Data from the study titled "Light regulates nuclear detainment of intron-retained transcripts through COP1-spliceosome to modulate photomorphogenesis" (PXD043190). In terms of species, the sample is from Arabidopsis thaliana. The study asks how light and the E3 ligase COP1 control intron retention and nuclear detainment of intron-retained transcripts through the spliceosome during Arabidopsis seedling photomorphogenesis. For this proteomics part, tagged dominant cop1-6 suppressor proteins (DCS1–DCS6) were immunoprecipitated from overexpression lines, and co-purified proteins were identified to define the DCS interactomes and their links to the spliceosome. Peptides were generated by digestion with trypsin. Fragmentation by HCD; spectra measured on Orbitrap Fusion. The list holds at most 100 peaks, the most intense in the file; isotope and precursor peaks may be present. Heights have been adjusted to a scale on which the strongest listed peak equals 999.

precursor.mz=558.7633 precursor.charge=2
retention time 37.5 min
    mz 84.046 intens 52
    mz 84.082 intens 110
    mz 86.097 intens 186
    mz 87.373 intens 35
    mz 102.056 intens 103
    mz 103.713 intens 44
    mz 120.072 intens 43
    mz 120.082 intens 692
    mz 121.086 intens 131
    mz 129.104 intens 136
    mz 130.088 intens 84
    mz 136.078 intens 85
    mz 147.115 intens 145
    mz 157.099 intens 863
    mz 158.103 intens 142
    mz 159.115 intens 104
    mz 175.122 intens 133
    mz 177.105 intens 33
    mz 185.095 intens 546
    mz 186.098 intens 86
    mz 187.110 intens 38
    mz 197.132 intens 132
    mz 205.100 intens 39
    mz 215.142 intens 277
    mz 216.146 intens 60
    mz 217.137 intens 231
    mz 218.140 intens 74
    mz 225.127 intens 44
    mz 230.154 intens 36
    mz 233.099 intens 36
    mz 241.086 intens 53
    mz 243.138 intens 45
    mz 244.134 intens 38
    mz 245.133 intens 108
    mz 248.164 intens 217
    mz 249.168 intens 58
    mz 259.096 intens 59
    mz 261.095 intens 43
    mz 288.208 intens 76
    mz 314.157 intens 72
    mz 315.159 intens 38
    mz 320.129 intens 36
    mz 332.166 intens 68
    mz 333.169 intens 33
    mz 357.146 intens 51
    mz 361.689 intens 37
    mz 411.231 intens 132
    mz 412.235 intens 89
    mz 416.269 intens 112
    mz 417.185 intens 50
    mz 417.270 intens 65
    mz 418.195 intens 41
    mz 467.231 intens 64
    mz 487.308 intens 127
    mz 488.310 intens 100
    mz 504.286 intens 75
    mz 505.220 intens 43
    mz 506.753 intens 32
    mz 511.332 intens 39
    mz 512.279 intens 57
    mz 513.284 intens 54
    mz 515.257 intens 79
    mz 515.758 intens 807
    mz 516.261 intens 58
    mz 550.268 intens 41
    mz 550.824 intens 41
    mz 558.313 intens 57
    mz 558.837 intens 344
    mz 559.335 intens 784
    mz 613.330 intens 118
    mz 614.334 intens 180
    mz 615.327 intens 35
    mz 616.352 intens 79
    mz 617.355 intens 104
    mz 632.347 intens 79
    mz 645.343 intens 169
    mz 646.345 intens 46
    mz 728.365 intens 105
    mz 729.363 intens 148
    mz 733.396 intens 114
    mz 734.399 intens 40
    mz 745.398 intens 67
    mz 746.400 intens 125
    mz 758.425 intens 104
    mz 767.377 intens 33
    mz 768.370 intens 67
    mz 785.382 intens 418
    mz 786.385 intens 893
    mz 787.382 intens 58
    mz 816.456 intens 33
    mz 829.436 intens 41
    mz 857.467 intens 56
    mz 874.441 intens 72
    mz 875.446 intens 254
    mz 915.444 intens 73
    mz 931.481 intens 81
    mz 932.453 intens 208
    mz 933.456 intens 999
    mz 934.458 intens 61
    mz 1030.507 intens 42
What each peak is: 147.12: y(1)+; 248.16: y(2)+; 411.23: y(3)+; 512.28: y(4)+; 613.33: y(5)+; 728.37: y(6)+; 785.38: y(7)+; 932.45: y(8)+; 515.26: y(9)++; 185.10: b(2)+; 332.17: b(3)+; 129.10: y(1)-H2O+; 130.09: y(1)-NH3+; 230.15: y(2)-H2O+; 767.38: y(7)-H2O+; 314.16: b(3)-H2O+; 157.10: a(2)+; 320.13: internal FGD; 417.19: internal PFGD; 84.08: Imm-K-NH3; 120.08: Imm-F; 136.08: Imm-Y; 121.09: Imm-F 13C; 158.10: a(2)+ 13C; 186.10: b(2)+ 13C; 249.17: y(2)+ 13C; 333.17: b(3)+ 13C
Best match: SPFGDTTYTK
ID confidence: high
Molecular formula: C50H73N11O18 | Error: -1.3 ppm | Explained intensity: 34% | Observed mass: 1115.512 Da
Looks chimeric with: EIEEEAGALR (2+, m/z 558.78): 175.12: y(1)+; 243.14: b(2)+; 288.21: y(2)+; 416.27: y(4)+; 487.31: y(5)+; 616.35: y(6)+; 745.40: y(7)+; 874.44: y(8)+